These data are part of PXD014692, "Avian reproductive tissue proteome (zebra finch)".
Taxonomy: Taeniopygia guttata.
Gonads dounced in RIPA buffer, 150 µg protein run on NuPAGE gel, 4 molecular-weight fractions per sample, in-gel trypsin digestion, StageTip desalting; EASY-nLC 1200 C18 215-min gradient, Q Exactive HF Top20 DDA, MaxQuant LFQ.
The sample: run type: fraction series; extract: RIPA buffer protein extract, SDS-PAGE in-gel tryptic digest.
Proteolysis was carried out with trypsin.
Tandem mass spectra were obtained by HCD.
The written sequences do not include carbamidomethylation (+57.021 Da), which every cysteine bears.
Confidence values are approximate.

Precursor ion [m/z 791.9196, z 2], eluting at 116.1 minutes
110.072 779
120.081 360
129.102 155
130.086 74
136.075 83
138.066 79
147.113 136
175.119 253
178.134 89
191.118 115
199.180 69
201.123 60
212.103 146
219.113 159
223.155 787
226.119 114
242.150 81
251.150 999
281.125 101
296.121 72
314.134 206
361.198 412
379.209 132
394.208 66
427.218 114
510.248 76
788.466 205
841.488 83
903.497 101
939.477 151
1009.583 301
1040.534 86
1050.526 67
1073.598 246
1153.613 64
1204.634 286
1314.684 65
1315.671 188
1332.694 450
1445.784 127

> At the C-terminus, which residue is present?
Arginine (R)

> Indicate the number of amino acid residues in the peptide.
It contains 14 residues.

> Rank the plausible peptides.
HLQMGLDSNISLVR
P(correct): 0.99

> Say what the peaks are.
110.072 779 imm. H
120.081 360 ?
129.102 155 ?
130.086 74 ?
136.075 83 ?
138.066 79 ?
147.113 136 ?
175.119 253 y1
178.134 89 ?
191.118 115 ?
199.180 69 ?
201.123 60 internal IS
212.103 146 ?
219.113 159 ?
223.155 787 a2
226.119 114 ?
242.150 81 internal LQ
251.150 999 b2
281.125 101 ?
296.121 72 ?
314.134 206 ?
361.198 412 b3-18
379.209 132 b3
394.208 66 ?
427.218 114 ?
510.248 76 b4
788.466 205 y7
841.488 83 ?
903.497 101 y8
939.477 151 ?
1009.583 301 ?
1040.534 86 ?
1050.526 67 ?
1073.598 246 y10
1153.613 64 ?
1204.634 286 y11
1314.684 65 y12-18
1315.671 188 y12-17
1332.694 450 y12
1445.784 127 y13